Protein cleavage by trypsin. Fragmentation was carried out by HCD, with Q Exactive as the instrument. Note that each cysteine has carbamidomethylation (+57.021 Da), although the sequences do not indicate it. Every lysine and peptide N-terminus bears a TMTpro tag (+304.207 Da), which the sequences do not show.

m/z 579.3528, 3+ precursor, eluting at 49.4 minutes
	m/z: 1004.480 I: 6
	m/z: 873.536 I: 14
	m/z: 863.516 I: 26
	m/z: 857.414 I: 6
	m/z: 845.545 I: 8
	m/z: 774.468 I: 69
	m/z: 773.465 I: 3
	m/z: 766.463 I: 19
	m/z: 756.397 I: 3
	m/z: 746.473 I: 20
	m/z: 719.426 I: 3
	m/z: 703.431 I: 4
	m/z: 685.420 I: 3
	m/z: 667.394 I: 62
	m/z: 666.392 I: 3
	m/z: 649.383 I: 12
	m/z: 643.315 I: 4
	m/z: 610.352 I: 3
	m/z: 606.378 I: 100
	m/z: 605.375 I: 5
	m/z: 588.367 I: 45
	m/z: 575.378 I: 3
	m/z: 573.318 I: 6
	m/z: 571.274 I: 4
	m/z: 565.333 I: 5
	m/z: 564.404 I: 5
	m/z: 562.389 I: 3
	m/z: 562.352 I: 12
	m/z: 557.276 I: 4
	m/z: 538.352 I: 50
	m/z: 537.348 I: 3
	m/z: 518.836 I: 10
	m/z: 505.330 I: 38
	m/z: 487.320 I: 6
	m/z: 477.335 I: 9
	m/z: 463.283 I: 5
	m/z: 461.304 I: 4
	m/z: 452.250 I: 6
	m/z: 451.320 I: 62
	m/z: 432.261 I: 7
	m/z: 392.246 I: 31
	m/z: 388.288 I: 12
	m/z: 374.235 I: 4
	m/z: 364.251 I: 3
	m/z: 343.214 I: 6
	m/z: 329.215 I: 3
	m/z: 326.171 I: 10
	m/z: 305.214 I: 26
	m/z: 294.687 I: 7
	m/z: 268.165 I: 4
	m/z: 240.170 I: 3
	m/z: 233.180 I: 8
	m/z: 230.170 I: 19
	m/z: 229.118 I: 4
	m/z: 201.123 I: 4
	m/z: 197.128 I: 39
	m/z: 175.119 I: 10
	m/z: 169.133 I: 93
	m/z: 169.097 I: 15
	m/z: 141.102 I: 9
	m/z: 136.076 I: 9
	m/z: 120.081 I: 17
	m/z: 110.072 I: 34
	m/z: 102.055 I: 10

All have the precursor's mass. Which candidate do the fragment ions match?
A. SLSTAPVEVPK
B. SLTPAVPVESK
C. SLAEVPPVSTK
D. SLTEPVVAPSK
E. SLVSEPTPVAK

B
Matched fragment ions of the b and y series: 3 for A, 12 for B, 3 for C, 5 for D and 3 for E.

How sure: 0.99
Labelled peaks:
* 102.055 = imm E
* 141.102 = internal-PA-CO
* 169.097 = internal-PA
* 169.133 = internal-VP-CO
* 197.128 = internal-VP
* 201.123 = internal-VE-CO
* 229.118 = internal-VE
* 268.165 = internal-PAV
* 305.214 = whole tag
* 326.171 = internal-PVE
* 364.251 = a1
* 392.246 = b1
* 432.261 = y5++
* 451.320 = y1
* 477.335 = a2
* 487.320 = b2-H2O
* 505.330 = b2
* 538.352 = y2
* 588.367 = b3-H2O
* 606.378 = b3
* 649.383 = y3-H2O
* 667.394 = y3
* 685.420 = b4-H2O
* 703.431 = b4
* 746.473 = a5
* 766.463 = y4
* 774.468 = b5
* 845.545 = a6
* 863.516 = y5
* 873.536 = b6